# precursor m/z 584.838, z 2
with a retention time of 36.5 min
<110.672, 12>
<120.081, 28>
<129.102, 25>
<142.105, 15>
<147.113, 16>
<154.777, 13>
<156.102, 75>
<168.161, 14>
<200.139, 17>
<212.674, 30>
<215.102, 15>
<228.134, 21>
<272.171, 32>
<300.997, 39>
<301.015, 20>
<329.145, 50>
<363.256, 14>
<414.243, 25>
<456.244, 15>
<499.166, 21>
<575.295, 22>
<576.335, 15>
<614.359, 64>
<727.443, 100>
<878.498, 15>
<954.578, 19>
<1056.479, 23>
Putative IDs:
#1 VDNIIK(+72.02)AAPR [90%]
Elemental formula: C51H89N15O16
Calculated mass: 1167.6612 Da
Share of listed intensity explained: 47%
Backbone bonds with an ion: 6 of 9
Residues whose order the peaks leave open: V1-D2, P9-R10
Peak identities:
272.171: y2 +PR
414.243: y4 +AA
614.359: y5 +K(+72.02)
727.443: y6 +I
954.578: y8 +NI
215.102: b2 +VD
329.145: b3 +N
200.139: int(NI-CO)
228.134: int(NI)
456.244: int(DNII)

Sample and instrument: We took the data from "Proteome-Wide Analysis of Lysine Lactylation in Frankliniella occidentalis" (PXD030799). The sample under study is from Frankliniella sp. BIOUG14947-G11. Conditions of this sample: material: whole insect; extract: anti-lactyllysine immunoaffinity enrichment. The digesting enzyme was trypsin. Data were collected with HCD fragmentation on Q Exactive HF.